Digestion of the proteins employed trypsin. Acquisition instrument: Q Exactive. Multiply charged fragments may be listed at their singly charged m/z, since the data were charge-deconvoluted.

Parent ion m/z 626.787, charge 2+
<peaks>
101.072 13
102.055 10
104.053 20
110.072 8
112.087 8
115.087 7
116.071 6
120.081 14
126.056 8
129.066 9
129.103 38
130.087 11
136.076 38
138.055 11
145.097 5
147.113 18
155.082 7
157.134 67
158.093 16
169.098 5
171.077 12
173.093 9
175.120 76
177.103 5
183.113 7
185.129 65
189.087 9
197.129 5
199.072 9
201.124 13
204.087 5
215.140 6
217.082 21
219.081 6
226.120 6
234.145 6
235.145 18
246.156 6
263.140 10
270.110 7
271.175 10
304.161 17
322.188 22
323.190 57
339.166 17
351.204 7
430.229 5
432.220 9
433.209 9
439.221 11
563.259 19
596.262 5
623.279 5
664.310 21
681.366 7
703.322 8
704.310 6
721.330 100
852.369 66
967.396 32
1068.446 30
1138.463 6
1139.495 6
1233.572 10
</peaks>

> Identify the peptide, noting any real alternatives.
LATDMGTMQER
Reliability: 99%

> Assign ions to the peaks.
175.120 -> y1, 304.161 -> y2, 432.220 -> y3, 563.259 -> y4, 664.310 -> y5, 721.330 -> y6, 852.369 -> y7, 967.396 -> y8, 1068.446 -> y9, 1139.495 -> y10, 185.129 -> b2, 158.093 -> y1-NH3, 703.322 -> y6-H2O, 704.310 -> y6-NH3, 157.134 -> a2, 145.097 -> int(AT-CO), 155.082 -> int(AT-H2O), 173.093 -> int(AT), 189.087 -> int(TD-CO), 199.072 -> int(TD-H2O), 217.082 -> int(TD), 101.072 -> Imm-Q, 102.055 -> Imm-E, 104.053 -> Imm-M, 112.087 -> Imm-R-NH3

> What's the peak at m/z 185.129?
m/z 185.129 is assigned as b2, that is, the first 2 residues (LA), charge 1+.

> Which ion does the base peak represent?
The signal at m/z 721.330 is annotated y6: the last 6 residues (GTMQER), charge 1+.